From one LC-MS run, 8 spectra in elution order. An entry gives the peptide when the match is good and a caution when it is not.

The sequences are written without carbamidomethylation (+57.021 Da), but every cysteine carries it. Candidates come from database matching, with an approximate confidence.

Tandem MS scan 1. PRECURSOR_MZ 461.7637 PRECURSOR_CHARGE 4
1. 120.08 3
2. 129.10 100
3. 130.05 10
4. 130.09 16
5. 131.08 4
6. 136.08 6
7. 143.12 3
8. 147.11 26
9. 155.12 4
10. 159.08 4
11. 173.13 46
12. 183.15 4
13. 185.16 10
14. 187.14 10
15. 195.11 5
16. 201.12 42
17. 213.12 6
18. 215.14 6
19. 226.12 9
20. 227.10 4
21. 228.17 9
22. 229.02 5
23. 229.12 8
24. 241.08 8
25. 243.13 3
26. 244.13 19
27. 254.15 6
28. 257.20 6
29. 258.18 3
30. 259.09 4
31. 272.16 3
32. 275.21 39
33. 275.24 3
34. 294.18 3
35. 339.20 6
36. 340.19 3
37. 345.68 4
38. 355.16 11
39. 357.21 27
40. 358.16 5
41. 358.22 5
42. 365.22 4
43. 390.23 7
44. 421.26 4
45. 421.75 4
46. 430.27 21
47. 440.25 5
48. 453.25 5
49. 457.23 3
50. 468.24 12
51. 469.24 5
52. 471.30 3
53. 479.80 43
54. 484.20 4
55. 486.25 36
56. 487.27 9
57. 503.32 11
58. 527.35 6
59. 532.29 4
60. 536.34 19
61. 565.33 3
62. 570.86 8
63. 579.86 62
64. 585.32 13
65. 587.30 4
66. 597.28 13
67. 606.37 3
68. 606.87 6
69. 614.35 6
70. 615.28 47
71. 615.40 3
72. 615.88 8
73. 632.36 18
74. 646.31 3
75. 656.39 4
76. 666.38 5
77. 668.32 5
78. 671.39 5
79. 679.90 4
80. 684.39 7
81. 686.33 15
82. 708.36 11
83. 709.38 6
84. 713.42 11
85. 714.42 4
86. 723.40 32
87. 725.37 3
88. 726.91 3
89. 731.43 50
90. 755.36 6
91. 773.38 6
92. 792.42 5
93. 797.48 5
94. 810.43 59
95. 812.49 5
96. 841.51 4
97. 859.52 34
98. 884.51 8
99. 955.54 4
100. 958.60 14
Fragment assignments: imm. F at 120.08, y1-H2O at 129.10, y1-NH3 at 130.09, y1 at 147.11, a2 at 215.14, b2 at 243.13, y2-H2O at 257.20, y2-NH3 at 258.18, y2 at 275.21, y3 at 390.23, b6 at 713.42, b12 2+ at 726.91
Match: ELFPLLFKVAFM(+15.99)DKK at M+2
Confidence in the match: low, 45%
Measured neutral mass: 1843.026 Da (M+2 peak)

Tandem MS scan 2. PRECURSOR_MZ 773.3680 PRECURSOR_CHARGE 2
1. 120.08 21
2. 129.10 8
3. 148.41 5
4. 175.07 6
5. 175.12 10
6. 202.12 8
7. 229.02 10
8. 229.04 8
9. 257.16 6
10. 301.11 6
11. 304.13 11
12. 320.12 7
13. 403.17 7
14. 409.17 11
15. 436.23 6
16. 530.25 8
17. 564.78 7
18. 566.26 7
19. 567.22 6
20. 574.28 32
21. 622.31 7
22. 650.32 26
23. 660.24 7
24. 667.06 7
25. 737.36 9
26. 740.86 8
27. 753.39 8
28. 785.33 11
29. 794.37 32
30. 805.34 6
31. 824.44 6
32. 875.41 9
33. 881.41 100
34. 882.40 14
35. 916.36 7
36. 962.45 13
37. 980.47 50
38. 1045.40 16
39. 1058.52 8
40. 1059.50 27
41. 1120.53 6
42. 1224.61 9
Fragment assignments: imm. F at 120.08, b2 at 175.07, y1 at 175.12, b3-H2O at 304.13, b4 at 409.17, y6 at 650.32, y7 at 737.36, y8 at 794.37, y9 at 881.41, y10 at 980.47
Match: SSFSRVSGSPSSGFR at M+1
Confidence in the match: fairly high, 90%
Modified residues: none
Monoisotopic mass: 1543.7379 Da
Matched intensity: 48%
Measured neutral mass: 1544.721 Da (M+1 peak)

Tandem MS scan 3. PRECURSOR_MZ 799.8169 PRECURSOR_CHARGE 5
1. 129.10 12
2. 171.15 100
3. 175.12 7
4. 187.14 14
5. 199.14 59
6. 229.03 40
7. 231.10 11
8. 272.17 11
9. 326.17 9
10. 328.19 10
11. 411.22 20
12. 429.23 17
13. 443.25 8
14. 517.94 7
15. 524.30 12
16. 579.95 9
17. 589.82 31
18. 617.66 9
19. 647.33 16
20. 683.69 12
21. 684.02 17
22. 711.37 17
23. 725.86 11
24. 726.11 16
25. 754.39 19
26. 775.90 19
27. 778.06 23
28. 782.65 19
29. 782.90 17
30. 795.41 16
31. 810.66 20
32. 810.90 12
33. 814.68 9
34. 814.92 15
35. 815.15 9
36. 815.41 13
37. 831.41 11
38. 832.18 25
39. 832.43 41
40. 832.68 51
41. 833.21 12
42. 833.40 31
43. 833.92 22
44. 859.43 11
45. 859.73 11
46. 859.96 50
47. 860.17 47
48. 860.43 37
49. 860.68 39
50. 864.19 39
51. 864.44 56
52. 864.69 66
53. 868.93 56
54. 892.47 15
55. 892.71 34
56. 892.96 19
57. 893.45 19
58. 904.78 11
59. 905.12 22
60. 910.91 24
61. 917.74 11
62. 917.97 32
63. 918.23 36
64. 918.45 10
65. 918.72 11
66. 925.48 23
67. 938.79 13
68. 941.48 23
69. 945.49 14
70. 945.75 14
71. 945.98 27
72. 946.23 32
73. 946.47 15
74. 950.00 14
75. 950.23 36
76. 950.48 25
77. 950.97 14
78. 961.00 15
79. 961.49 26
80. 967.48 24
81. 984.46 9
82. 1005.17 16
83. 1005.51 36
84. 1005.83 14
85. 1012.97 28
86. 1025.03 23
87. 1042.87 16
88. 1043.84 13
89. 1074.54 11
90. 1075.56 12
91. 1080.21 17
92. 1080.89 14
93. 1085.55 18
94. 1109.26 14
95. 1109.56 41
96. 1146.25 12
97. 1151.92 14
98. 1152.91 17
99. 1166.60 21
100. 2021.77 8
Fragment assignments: a2 at 171.15, y1 at 175.12, b2 at 199.14, y2 at 272.17, b3 at 328.19, b4-H2O at 411.22, b4 at 429.23, b5-H2O at 524.30, y12 2+ at 589.82, y13 2+ at 647.33, y20 3+ at 683.69, y20 3+ iso1 at 684.02, y14 2+ at 711.37, y15 2+ at 775.90, y23 3+ at 778.06, b15 2+ at 832.43, y16 2+ at 833.40, y17-NH3 2+ at 860.43, y17 2+ at 868.93, y26 3+ at 904.78, y26 3+ iso1 at 905.12, y18 2+ at 925.48, y19 2+ at 961.00, y19 2+ iso1 at 961.49, y28 3+ at 967.48, y29 3+ at 1005.17, y29 3+ iso1 at 1005.51, y20 2+ at 1025.03, y30 3+ at 1042.87, y21 2+ at 1074.54, y31 3+ at 1085.55, y22-NH3 2+ at 1109.56, y33 3+ at 1151.92, y23 2+ at 1166.60
Match: VVETIQAQLLSTHDQPSVQALADEKN(+0.98)GAQTRPAGAPPR
Confidence in the match: fairly high, 95%
Modified residues: deamidation on N26
Monoisotopic mass: 3994.0508 Da
Matched intensity: 39%
Measured neutral mass: 3994.048 Da

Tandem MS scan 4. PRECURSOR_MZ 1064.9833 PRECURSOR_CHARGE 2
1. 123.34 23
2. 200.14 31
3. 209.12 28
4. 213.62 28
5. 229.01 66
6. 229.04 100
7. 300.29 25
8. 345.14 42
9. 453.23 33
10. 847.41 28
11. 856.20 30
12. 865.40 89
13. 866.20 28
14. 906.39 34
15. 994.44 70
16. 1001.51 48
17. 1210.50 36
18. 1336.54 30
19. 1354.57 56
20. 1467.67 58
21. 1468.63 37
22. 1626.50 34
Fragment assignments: b9 at 865.40, b18 2+ at 906.39, b10 at 994.44, b12 at 1210.50, b14-H2O at 1336.54, b14 at 1354.57, b15 at 1467.67
Match: GPGGHSCLVESEGSLTENIW
Confidence in the match: fairly high, 90%
Modified residues: only the fixed ones
Monoisotopic mass: 2127.9531 Da
Matched intensity: 39%
Measured neutral mass: 2127.952 Da

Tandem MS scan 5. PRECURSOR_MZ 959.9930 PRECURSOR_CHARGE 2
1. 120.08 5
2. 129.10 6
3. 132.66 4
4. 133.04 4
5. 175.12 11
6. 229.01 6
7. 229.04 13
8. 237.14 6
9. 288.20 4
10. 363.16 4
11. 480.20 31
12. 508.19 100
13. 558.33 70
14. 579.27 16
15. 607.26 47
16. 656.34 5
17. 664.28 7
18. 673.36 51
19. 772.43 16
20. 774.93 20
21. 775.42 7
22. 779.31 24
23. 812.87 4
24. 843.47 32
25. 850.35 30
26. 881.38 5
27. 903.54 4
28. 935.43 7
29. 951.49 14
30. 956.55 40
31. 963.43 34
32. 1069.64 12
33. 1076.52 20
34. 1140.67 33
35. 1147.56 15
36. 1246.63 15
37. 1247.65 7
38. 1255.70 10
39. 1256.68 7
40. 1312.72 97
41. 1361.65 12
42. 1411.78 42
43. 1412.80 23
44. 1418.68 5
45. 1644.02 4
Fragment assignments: y1 at 175.12, b6 at 664.28, y7 at 772.43, y8 at 843.47, b8 at 850.35, a9 at 935.43, precursor-NH3 2+ at 951.49, y9 at 956.55, b9 at 963.43, y10 at 1069.64, b10 at 1076.52, b11 at 1147.56, y12 at 1255.70
Match: HH(+15.99)TSGQEGLLAAGALRER
Confidence in the match: very low, 20%
Alternative assignments: H(+15.99)HTSGQEGLLAAGALRER (very low, 15%)
Measured neutral mass: 1917.971 Da

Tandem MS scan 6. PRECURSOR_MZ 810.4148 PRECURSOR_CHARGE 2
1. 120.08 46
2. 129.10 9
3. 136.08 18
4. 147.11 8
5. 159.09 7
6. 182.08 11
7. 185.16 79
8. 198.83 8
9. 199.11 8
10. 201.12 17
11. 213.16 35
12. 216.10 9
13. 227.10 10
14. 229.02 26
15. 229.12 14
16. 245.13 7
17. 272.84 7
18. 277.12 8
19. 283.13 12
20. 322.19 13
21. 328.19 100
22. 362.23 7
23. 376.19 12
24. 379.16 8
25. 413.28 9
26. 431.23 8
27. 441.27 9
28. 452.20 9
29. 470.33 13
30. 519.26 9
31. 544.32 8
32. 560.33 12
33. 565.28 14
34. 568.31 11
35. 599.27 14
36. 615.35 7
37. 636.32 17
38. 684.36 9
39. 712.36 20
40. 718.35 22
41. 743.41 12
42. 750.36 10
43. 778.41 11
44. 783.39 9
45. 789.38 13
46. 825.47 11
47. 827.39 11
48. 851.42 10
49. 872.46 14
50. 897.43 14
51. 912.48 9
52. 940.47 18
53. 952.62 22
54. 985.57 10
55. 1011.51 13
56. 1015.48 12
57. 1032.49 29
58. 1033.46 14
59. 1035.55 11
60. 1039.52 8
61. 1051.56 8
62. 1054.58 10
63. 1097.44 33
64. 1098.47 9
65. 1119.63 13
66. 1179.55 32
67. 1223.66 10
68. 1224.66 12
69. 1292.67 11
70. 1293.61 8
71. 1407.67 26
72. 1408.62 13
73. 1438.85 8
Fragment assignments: imm. F at 120.08, imm. Y at 136.08, imm. W at 159.09, y1 at 182.08, a2 at 185.16, internal-DL-CO at 201.12, b2 at 213.16, internal-NT at 216.10, internal-DL at 229.12, y2 at 283.13, internal-AHL at 322.19, b3 at 328.19, internal-DLF at 376.19, y3-H2O at 379.16, a4 at 413.28, b4 at 441.27, internal-GWAH at 452.20, y6 at 718.35, y7 at 789.38, y9 at 1032.49, b9 at 1039.52, y10 at 1179.55, b11 at 1223.66, b11 iso1 at 1224.66, y12 at 1407.67
Match: LVDLFGWAHLANTY
Confidence in the match: high, 99%
Modified residues: none
Monoisotopic mass: 1618.8144 Da
Matched intensity: 50%
Measured neutral mass: 1618.815 Da

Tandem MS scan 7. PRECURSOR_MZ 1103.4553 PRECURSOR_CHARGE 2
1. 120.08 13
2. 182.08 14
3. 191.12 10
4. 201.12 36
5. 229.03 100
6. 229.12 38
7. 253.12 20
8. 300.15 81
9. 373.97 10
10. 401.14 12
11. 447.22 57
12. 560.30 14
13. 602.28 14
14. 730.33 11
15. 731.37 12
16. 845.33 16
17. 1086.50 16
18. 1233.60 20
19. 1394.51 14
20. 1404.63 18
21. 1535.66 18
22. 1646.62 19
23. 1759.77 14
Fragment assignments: imm. F at 120.08, y1 at 182.08, a2 at 201.12, b2 at 229.12, y2 at 253.12, b3 at 300.15, b4 at 447.22, b5 at 560.30, b12 at 1404.63, b13 at 1535.66, y14 at 1646.62
Match: DIAFIMDDFQHAMSDSEAY
Confidence in the match: fairly high, 90%
Modified residues: none
Monoisotopic mass: 2204.9031 Da
Matched intensity: 57%
Measured neutral mass: 2204.896 Da

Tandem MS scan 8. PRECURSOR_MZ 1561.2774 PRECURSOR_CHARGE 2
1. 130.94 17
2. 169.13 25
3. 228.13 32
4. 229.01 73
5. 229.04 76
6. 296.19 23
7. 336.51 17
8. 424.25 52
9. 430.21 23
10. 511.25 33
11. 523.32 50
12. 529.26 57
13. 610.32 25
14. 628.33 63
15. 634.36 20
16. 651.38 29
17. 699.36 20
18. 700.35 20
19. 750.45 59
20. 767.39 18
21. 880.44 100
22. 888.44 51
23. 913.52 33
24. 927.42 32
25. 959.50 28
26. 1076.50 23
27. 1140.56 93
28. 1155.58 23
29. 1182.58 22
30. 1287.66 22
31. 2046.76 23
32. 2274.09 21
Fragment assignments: b2 at 228.13, internal-PVV at 296.19, b4 at 424.25, b5 at 523.32, internal-PTTGTA at 529.26, b7-NH3 at 634.36, b7 at 651.38, b8 at 750.45, y9 at 880.44, b9 at 913.52, y11 at 1140.56
Match: LNPVVGAVYGPEFYAVTGFPYPTTGTAVAY
Confidence in the match: fairly high, 90%
Modified residues: none
Monoisotopic mass: 3120.5484 Da
Matched intensity: 46%
Measured neutral mass: 3120.540 Da

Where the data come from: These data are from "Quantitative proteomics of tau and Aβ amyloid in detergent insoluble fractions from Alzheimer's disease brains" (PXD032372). Species of origin: Homo sapiens. Protein digestion was performed with trypsin. Instrument and fragmentation method: Orbitrap Eclipse, HCD.